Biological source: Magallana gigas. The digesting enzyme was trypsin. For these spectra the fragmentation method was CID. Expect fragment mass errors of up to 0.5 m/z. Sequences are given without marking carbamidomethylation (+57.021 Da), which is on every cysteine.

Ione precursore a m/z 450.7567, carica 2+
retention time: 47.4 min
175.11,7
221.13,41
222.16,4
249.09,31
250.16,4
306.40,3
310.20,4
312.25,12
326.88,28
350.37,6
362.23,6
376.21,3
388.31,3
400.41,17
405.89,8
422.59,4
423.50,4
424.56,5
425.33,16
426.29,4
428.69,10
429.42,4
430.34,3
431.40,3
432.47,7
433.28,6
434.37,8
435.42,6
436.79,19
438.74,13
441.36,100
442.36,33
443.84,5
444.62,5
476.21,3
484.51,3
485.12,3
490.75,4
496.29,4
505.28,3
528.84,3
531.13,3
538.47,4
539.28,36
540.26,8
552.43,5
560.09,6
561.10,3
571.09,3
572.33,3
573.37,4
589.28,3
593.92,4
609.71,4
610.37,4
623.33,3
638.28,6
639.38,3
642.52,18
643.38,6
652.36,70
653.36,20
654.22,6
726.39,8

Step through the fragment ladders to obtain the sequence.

Given a precursor m/z of 450.7567 and a charge of 2+, the neutral mass equals 899.499 Da.

y-ion series, C-terminus onward, starting at 19.018 (water plus a proton):
y1 175.11: +156.09 = R
y2 312.25: +137.14 = H
y3 425.33: +113.08 = L/I
y4 539.28: +113.95 = N
y5 652.36: +113.08 = L/I
MH+ exceeds the last y ion by 248.15, corresponding to possibly F + T, or M(+15.99) + T (order not shown)

Reading from the N-terminal end, the b series starts at a proton (1.007):
b2 249.09: +248.08 = possibly F + T, or M(+15.99) + T (order not shown)
b3 362.23: +113.14 = L/I
b4 476.21: +113.98 = N
b5 589.28: +113.07 = L/I
b6 726.39: +137.11 = H
From the final b ion to the whole peptide (MH+ minus water): 156.11 = R

Result: (248.08 Da)LNLHR, incomplete where a mass is shown. Each L may be isoleucine.

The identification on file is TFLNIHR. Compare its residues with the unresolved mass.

248.08: TF, 248.116 by calculation
Whole peptide: calculated 899.498 Da, measured 899.499.

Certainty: confident
Fragment ions: y1 175.11, a2 221.13, b2 249.09, y2 312.25, y5(2+) 326.88, b3 362.23, y6(2+) 400.41, y3 425.33, y3 iso1 426.29, prec-H2O(2+) 441.36, b4 476.21, y4 539.28, y4 iso1 540.26, b5-NH3 572.33, b5 589.28, y5 652.36, y5 iso1 653.36, b6 726.39